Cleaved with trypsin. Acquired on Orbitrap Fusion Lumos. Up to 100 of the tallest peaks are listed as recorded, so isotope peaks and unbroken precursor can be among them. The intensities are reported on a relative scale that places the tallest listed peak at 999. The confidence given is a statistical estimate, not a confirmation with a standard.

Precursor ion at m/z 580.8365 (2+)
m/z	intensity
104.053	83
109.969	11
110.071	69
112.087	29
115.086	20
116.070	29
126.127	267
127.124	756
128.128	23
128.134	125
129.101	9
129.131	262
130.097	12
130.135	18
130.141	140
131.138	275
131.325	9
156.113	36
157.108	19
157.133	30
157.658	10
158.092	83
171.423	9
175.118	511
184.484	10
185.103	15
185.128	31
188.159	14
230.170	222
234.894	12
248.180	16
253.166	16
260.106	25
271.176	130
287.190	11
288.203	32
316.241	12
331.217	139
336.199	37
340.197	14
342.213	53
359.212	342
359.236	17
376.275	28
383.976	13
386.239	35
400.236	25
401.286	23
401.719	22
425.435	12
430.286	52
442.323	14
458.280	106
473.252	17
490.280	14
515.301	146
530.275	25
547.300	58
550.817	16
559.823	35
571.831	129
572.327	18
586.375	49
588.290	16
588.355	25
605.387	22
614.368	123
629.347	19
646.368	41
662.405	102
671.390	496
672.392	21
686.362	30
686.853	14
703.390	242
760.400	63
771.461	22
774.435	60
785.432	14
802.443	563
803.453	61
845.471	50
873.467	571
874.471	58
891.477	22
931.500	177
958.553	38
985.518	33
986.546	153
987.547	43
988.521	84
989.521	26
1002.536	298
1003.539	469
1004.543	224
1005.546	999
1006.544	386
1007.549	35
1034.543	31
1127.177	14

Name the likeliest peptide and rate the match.
1. (+229.16)-EVGVGMALR (high, 99%)

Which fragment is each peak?
y(1) (175.118), y(2) (288.203), y(3) (359.236), y(4) (490.280), y(5) (547.300), y(6) (646.368), y(7) (703.390), b(1) (359.212), b(2) (458.280), b(3) (515.301), b(4) (614.368), b(5) (671.390), b(7) (873.467), b(8) (986.546), y(1)-18 (157.108), y(1)-17 (158.092), y(2)-17 (271.176), y(3)-17 (342.213), y(4)-17 (473.252), y(5)-17 (530.275), y(6)-17 (629.347), y(7)-17 (686.362), y(8)-17 (785.432), a(1) (331.217), a(2) (430.286), a(4) (586.375), a(7) (845.471), a(8) (958.553), precursor-18^2+ (571.831), int AL-28 (157.133), int AL (185.128), int GMA (260.106), immonium M (104.053), immonium R-17 (112.087), tag ion (230.170), reporter (126.127), reporter (127.124), reporter (128.128), reporter (128.134), reporter (129.131), reporter (130.135), reporter (130.141), reporter (131.138), b(5) isotope (672.392), b(7) isotope (874.471), b(8) isotope (987.547)

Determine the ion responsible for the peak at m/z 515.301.
m/z 515.301, ion b(3), the first 3 residues (EVG), charge 1+.